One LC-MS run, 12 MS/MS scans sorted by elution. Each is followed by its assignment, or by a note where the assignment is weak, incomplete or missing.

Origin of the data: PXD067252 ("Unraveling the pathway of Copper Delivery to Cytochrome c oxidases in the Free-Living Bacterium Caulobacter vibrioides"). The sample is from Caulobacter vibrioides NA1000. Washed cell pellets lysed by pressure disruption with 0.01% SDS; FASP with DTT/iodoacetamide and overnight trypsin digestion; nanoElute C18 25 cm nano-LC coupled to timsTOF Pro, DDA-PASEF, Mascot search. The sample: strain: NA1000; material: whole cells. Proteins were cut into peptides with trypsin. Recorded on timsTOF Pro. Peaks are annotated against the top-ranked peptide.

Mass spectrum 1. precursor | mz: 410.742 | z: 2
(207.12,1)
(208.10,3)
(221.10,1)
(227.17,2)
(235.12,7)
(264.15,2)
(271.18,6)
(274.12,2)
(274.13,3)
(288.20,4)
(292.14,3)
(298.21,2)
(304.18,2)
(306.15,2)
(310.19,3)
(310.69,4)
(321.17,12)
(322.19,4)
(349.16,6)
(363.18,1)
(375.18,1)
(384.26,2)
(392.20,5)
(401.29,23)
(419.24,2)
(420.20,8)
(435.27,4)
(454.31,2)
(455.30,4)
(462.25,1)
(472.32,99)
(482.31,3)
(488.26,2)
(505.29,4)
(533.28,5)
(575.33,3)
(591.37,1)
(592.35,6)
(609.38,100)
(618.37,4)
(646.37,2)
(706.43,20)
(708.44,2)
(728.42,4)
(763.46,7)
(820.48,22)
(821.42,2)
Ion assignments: y2 +LR = 288.20, y3 +L = 401.29, y4 +A = 472.32, y5 +H = 609.38, y6 +P = 706.43, y7 +G = 763.46, b4 = 349.16, b5 +A = 420.20, b6 +L = 533.28, b7 +L = 646.37, y2-NH3 = 271.18, y3-NH3 = 384.26, y4-H2O = 454.31, y4-NH3 = 455.30, y5-NH3 = 592.35, a4 = 321.17, a5 = 392.20, a6 = 505.29, a7 = 618.37, p = 820.48, int(PH-CO) = 207.12, int(PH) = 235.12, int(GPH) = 292.14, int(ALL) = 298.21, int(PHA) = 306.15, int(HAL) = 322.19, int(GPHA) = 363.18, int(PHAL) = 419.24, int(HALL) = 435.27
Rank 1: GGPHALLR [firm, 99%]
Calculated mass: 819.4715 Da
Protein: Bifunctional protein PutA (putA, A0A0H3C5Q1)
Order not fixed by the main ion series: none

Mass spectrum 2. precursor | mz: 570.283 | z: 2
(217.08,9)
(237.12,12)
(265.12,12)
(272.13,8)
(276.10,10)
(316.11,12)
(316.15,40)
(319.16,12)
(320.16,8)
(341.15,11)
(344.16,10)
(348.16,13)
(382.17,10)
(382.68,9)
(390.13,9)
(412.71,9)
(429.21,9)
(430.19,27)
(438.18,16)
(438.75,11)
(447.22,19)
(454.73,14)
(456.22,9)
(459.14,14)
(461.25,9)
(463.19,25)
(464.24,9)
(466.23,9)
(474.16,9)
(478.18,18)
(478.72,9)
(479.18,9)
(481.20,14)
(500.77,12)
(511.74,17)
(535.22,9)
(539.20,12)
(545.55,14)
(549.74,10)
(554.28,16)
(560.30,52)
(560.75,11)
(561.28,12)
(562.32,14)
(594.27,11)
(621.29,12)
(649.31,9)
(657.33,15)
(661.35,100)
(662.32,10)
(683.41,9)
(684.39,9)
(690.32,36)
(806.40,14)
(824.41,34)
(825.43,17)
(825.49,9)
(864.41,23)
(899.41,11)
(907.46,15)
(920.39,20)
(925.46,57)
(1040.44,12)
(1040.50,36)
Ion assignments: y3 +DGK = 319.16, y4 +Q = 447.22, y5 +L = 560.30, y6 +T = 661.35, y7 +Y = 824.41, y7^2+ = 412.71, y8 +T = 925.46, y9 +D = 1040.50, b3 +VDT = 316.15, y4-H2O = 429.21, y4-NH3 = 430.19, y7-H2O = 806.40, y8-H2O = 907.46, y9-H2O^2+ = 511.74, p-H2O^2+ = 561.28
Rank 1: VDTYTLQDGK [firm, 99%]
Calculated mass: 1138.5506 Da
Protein: Beta-barrel assembly machine (BAM) protein BamE (bamE, A0A0H3C826)
Order not fixed by the main ion series: D8-K10

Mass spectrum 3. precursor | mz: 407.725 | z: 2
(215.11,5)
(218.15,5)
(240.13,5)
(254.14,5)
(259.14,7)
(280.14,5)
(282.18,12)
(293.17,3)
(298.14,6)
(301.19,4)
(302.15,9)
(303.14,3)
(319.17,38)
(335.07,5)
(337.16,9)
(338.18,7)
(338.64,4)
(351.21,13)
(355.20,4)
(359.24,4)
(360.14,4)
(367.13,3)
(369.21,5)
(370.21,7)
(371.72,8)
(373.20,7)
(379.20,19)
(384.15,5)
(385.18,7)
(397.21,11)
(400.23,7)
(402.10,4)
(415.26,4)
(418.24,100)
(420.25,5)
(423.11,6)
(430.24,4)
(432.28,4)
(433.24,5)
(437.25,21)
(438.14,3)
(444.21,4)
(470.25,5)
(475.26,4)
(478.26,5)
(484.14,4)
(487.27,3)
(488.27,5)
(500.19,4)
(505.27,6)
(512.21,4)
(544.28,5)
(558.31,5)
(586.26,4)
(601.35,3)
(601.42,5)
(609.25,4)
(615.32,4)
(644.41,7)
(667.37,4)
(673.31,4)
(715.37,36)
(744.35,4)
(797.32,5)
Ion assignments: y3 +SGR = 319.17, y4 +V = 418.24, y5 +S = 505.27, y7 +D[Dehydrated]L = 715.37, b4 = 397.21, y2-NH3 = 215.11, y3-NH3 = 302.15, y4-H2O = 400.23, y5-H2O = 487.27, b4-H2O = 379.20, b5-H2O = 478.26, a3 = 282.18, int(D[Dehydrated]LS) = 298.14
Rank 1: VD[Dehydrated]LSVSGR [fair, 80%] or VDLS[Dehydrated]VSGR [speculative, 10%]
Protein: TonB-dependent outer membrane receptor (CCNA_01155, A0A0H3C8S1)

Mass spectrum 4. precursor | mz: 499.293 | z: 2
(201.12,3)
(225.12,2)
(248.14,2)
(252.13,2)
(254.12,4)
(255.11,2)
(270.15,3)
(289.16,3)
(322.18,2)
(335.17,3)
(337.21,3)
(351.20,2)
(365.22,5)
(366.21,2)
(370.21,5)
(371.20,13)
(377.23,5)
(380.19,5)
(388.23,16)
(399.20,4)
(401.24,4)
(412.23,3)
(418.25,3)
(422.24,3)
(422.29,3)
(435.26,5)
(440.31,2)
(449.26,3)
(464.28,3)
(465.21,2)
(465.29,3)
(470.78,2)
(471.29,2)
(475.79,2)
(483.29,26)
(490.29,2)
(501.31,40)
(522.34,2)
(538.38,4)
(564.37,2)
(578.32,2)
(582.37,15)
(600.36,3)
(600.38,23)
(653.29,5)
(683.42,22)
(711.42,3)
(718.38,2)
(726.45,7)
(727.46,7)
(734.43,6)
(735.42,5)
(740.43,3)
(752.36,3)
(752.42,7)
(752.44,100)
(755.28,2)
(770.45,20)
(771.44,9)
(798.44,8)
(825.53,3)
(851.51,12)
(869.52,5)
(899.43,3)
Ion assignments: y2 +NR = 289.16, y3 +V = 388.23, y4 +L = 501.31, y5 +V = 600.38, y6 +T[Dehydrated] = 683.42, y7 +S = 770.45, y8 +V = 869.52, y8^2+ = 435.26, y9^2+ +A = 470.78, y3-NH3 = 371.20, y7-H2O = 752.44, y8-H2O = 851.51, b5-H2O = 380.19, p-H2O^2+ = 490.29, int(VST[Dehydrated]) = 270.15
Rank 1: GAVST[Dehydrated]VLVNR [good, 90%]
Calculated mass: 996.5716 Da
Protein: Translation initiation factor IF-2 (infB, Q9AC25)
Order not fixed by the main ion series: N9-R10

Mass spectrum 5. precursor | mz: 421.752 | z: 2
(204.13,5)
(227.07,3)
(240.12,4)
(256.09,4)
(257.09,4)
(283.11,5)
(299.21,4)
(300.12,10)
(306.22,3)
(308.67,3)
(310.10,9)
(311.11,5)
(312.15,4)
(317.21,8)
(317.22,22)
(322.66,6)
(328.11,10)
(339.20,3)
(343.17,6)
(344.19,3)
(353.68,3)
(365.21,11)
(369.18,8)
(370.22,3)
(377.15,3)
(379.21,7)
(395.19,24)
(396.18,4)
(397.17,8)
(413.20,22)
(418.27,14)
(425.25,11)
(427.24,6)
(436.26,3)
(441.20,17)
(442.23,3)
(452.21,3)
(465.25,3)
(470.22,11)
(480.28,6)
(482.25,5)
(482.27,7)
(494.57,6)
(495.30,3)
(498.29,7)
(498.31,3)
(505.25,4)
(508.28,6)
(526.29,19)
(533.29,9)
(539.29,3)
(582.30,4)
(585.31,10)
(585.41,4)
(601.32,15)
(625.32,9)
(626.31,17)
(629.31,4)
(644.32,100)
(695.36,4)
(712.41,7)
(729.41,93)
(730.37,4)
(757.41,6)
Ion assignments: y2 +GK = 204.13, y3 +L = 317.22, y4 +T = 418.27, y5 +D = 533.29, y6^2+ +T[Dehydrated] = 308.67, y7 +L = 729.41, y7^2+ = 365.21, b4 = 425.25, b5 +T = 526.29, y3-H2O = 299.21, b5-H2O = 508.28, a5 = 498.29, int(T[Dehydrated]DT) = 300.12, int(LT[Dehydrated]D) = 312.15, int(LT[Dehydrated]DT) = 413.20
Rank 1: LLT[Dehydrated]DTLGK [good, 90%]
Calculated mass: 841.4909 Da
Protein: Enolase (eno, B8GW68)
Order not fixed by the main ion series: G7-K8

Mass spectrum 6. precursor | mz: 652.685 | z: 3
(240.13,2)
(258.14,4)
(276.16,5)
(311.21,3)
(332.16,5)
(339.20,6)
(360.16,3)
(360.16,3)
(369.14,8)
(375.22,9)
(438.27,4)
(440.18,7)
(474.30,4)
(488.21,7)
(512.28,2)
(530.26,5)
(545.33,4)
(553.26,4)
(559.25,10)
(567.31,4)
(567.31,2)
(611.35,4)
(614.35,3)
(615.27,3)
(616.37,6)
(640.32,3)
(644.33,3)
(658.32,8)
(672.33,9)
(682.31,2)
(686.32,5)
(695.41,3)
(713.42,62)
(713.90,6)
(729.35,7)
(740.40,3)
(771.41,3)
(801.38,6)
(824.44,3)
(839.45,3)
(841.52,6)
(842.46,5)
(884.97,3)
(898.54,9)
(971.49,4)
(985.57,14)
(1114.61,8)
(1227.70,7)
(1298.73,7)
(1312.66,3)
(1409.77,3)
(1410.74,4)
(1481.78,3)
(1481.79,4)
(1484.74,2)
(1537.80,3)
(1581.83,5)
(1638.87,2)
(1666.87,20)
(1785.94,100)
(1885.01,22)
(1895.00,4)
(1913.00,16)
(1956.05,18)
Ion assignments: y2 +EK = 276.16, y3 +V = 375.22, y4 +V = 474.30, y5 +A = 545.33, y6 +A = 616.37, y7 +P = 713.42, y8 +K = 841.52, y9 +G = 898.54, y10 +S = 985.57, y11 +E = 1114.61, y12 +L = 1227.70, y12^2+ = 614.35, y13 +A = 1298.73, y14^2+ +Q = 713.90, y16 +T[Dehydrated]E = 1638.87, y17 +F = 1785.94, y18 +V = 1885.01, b5 = 530.26, b6 +Q = 658.32, b7 +A = 729.35, b9 +LE = 971.49, b16 = 1581.83, y2-H2O = 258.14, y7-H2O = 695.41, y14-NH3 = 1409.77, y17-NH3^2+ = 884.97, p = 1956.05, int(PAA) = 240.13, int(PAAV) = 339.20, int(FT[Dehydrated]E) = 360.16, int(PAAVV) = 438.27, int(FT[Dehydrated]EQ) = 488.21, int(PAAVVE) = 567.31
Rank 1: AVFT[Dehydrated]EQALESGKPAAVVEK [tentative, 60%] or AVFTE[Dehydrated]QALESGKPAAVVEK [speculative, 30%]
Protein: Elongation factor Ts (tsf, B8GWS2)

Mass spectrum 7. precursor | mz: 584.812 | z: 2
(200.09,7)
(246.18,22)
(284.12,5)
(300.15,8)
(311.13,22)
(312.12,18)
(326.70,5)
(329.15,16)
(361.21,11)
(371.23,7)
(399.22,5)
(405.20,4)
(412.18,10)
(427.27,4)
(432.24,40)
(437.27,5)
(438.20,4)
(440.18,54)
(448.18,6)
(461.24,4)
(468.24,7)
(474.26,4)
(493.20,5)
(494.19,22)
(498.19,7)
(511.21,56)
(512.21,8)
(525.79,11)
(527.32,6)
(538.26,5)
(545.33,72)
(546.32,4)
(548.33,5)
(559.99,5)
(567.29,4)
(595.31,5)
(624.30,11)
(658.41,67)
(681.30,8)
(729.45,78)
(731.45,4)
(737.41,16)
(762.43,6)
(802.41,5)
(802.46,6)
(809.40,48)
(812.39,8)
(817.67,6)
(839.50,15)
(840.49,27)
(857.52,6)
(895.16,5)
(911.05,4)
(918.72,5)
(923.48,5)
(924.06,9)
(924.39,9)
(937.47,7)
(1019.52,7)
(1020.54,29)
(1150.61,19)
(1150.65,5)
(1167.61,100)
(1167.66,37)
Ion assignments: y2 +VK = 246.18, y3 +D = 361.21, y4 +A = 432.24, y5 +L = 545.33, y6 +L = 658.41, y7 +A = 729.45, y8 +Q = 857.52, b3 +[Glu->pyro-Glu]-EEA = 312.12, b4 +Q = 440.18, b5 +A = 511.21, b6 +L = 624.30, y5-H2O = 527.32, y8-H2O = 839.50, y8-NH3 = 840.49, b5-H2O = 493.20, b5-NH3 = 494.19, a3 = 284.12, a4 = 412.18, int(LAD) = 300.15, int(EAQ-H2O) = 311.13, int(EAQ) = 329.15
Rank 1: [Glu->pyro-Glu]-EEAQALLADVK [fair, 75%]

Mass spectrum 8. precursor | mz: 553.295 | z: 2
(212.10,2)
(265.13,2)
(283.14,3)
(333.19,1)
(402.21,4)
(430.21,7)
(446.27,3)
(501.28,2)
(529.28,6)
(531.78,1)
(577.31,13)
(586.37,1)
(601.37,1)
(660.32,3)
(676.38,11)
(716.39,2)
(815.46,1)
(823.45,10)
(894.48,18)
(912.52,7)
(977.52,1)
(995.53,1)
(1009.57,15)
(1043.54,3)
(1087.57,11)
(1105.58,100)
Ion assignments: y3 +TGR = 333.19, y4 +L = 446.27, y5 +M = 577.31, y6 +V = 676.38, y7 +F = 823.45, y8 +A = 894.48, y9 +T[Dehydrated] = 977.52, b2 +QT[Dehydrated] = 212.10, b3 +A = 283.14, b4 +F = 430.21, b5 +V = 529.28, b6 +M = 660.32, b3-H2O = 265.13, a4 = 402.21, a5 = 501.28, p = 1105.58
Rank 1: QT[Dehydrated]AFVMLTGR [fair, 80%]

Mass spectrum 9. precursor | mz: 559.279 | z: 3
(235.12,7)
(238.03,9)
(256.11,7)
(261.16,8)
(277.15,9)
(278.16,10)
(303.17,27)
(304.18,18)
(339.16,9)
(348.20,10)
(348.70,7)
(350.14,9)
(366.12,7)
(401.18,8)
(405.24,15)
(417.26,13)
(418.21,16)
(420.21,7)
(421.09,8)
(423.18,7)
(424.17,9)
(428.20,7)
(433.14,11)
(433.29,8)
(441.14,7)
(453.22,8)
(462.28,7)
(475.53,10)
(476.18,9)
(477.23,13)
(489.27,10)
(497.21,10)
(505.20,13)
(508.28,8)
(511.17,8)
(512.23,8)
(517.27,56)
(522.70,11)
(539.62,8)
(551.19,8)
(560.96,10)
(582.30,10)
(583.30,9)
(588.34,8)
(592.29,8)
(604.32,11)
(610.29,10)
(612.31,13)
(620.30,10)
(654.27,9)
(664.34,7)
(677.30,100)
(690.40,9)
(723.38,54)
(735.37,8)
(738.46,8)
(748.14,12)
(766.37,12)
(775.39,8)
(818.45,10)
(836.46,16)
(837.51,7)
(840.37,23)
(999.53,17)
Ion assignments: y2 +QR = 303.17, y3 +D = 418.21, y4 +V = 517.27, y5 +C[Carbamidomethyl] = 677.30, y5^2+ = 339.16, y6 +Y = 840.37, y7^2+ +L = 477.23, b4 = 497.21, b5 +L = 610.29, b6 +I = 723.38, b7 +L = 836.46, b8 +Y = 999.53, y3-NH3 = 401.18, b5-H2O = 592.29, b7-H2O = 818.45, a5 = 582.30, int(PHL) = 348.20
Rank 1: FDPHLILYC[Carbamidomethyl]VDQR [firm, 99%]
Calculated mass: 1674.8188 Da
Protein: Arginine--tRNA ligase (argS, B8H4W0)
Order not fixed by the main ion series: F1-H4, Q12-R13

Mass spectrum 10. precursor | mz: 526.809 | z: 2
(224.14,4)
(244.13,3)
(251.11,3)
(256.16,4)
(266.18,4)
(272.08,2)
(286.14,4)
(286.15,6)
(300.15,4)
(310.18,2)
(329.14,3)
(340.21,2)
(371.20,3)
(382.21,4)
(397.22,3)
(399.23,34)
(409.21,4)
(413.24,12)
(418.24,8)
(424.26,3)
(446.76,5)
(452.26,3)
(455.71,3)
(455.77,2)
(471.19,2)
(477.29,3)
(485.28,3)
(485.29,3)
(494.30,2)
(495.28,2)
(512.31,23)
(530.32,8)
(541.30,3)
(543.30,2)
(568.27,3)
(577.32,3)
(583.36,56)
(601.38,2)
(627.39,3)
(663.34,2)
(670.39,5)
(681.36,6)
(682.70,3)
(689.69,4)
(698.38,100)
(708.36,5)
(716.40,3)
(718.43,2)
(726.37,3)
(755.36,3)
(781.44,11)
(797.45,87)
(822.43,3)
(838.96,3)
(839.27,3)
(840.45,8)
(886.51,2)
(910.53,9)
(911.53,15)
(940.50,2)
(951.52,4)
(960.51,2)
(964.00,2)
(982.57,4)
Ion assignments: no assignments
Rank 1: unknown

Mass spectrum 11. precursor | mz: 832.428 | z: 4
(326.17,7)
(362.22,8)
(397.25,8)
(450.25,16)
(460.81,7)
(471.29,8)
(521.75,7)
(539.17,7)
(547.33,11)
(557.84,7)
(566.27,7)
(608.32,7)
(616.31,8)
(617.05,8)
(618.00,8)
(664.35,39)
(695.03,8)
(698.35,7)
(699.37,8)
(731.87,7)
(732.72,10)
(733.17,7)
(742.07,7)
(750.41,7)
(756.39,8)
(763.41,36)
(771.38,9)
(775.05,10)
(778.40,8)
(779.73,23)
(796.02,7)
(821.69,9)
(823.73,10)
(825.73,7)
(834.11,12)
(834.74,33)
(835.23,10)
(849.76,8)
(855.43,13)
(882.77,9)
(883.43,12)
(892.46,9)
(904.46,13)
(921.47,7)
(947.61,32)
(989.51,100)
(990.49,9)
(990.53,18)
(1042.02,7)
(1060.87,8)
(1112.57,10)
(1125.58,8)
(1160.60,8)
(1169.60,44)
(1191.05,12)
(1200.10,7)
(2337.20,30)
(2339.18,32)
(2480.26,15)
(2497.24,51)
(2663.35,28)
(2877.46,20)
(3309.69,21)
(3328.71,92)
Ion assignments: y4 = 450.25, y6 +VD = 664.35, y7 +V = 763.41, y8 +E = 892.46, y9 +P = 989.51, y11^2+ +QN = 616.31, b4 = 471.29, b8 = 947.61, b19^2+ = 1112.57, b20^2+ +N = 1169.60, b22^3+ +PE = 855.43, b23 +V = 2663.35, b24^3+ +V = 921.47, b25 +D = 2877.46, b9-NH3^2+ = 547.33, b20-H2O^2+ = 1160.60, int(PEV) = 326.17
Rank 1: KQLTHLLIYNN[Deamidated]GEHPHQAQNPEVVDFAGR [tentative, 55%] or KQLTHLLIYN[Deamidated]NGEHPHQAQNPEVVDFAGR [speculative, 10%] or KQLTHLLIYNNGEHPHQ[Deamidated]AQNPEVVDFAGR [speculative, 10%] or KQLTHLLIYNNGEHPHQAQNPEVVDFAGR selected as M+1 [speculative, 5%]

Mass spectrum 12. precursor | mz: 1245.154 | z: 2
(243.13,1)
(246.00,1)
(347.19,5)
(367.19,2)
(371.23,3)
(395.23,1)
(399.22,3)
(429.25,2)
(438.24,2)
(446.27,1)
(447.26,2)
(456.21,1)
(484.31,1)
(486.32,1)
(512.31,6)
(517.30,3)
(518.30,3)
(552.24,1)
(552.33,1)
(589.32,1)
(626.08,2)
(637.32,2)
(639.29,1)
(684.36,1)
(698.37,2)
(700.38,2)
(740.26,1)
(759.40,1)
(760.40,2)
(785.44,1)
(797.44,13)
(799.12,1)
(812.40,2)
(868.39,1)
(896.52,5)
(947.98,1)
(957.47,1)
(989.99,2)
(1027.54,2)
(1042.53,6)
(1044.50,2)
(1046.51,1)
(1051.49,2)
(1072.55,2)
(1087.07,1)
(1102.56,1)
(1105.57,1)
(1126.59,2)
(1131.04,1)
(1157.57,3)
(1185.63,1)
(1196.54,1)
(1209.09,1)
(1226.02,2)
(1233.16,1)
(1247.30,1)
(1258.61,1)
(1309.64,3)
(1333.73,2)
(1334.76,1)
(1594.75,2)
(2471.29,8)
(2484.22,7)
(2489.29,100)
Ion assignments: y3 +EAK = 347.19, y5 +AV = 517.30, y8 +GNA = 759.40, y11 +GPE = 1042.53, y14 +AVN[Ammonia-loss] = 1309.64, y23^2+ = 1102.56, b4 = 399.22, b5 +I = 512.31, b7 +GE = 698.37, b8 +V = 797.44, b9 +V = 896.52, y7-H2O = 684.36, b14-NH3 = 1333.73, a4 = 371.23, a5 = 484.31, p = 2489.29
Rank 1: VGELIGEVVNGLAVN[Ammonia-loss]GPEGNAAVEAK [speculative, 25%] or VGELIGEVVN[Ammonia-loss]GLAVNGPEGNAAVEAK [speculative, 10%]